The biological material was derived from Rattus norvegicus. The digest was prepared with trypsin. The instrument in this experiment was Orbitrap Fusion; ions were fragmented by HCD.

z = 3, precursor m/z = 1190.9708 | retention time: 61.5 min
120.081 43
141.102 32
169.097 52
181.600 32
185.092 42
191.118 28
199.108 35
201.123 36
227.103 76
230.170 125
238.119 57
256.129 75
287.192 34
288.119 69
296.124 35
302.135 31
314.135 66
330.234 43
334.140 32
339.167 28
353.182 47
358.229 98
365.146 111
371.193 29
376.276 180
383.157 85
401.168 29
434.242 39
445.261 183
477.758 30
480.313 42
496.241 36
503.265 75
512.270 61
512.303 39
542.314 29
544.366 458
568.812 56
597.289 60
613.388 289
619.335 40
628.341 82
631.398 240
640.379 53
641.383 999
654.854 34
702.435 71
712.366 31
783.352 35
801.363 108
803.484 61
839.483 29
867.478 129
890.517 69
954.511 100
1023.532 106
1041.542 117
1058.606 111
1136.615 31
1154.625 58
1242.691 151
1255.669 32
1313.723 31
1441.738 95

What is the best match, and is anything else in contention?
{"[+229.1629]-GASPVPESSLTADLLSVDAFAAPSPASTASPAK[+229.1629]": "99%"}

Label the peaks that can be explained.
641.383 -> b5, 544.366 -> y3, 613.388 -> y4-H2O, 631.398 -> y4, 445.261 -> b3, 376.276 -> y1, 1242.691 -> y11, 867.478 -> b7, 230.170 -> whole tag, 1041.542 -> b9, 1058.606 -> y9, 1023.532 -> b9-H2O, 954.511 -> b8, 358.229 -> b2, 1441.738 -> b13, 227.103 -> int PE, 256.129 -> int ASP, 702.435 -> y5, 288.119 -> int TAD, 890.517 -> y7, 314.135 -> int PES, 803.484 -> y6, 597.289 -> int PVPESS, 1154.625 -> b10, 238.119 -> int ASP-H2O, 169.097 -> int AP, 353.182 -> int APSP, 120.081 -> Imm-F, 330.234 -> a2, 185.092 -> int SP, 201.123 -> int SL, 199.108 -> int PE-CO, 296.124 -> int PES-H2O, 287.192 -> b1, 334.140 -> int DAF, 141.102 -> int AP-CO, 1255.669 -> b11, 302.135 -> int SVD, 1136.615 -> b10-H2O, 1313.723 -> y12, 542.314 -> b4, 401.168 -> int PESS, 839.483 -> a7

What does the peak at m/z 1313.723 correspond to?
The peak at m/z 1313.723 is y12: the last 12 residues (APSPASTASPAK), charge 1+.

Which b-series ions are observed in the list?
b1, b2, b3, b4, b5, b7, b8, b9, b10, b11 and b13.